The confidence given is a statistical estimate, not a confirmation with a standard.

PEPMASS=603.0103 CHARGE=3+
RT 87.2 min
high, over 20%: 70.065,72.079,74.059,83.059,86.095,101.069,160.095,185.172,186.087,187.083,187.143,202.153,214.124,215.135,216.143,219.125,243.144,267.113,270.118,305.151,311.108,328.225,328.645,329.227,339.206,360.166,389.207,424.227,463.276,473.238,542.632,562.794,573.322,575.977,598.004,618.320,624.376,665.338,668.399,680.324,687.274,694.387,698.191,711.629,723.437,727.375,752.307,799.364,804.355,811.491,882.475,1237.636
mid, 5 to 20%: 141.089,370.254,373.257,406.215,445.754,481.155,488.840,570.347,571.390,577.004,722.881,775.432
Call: no confident match
Precursor neutral mass: 1806.009 Da

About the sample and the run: The analysed material came from Morus alba. The proteins had been digested by trypsin. The fragmentation method was CID, and the measurements were made on 6550 iFunnel Q-TOF LC/MS.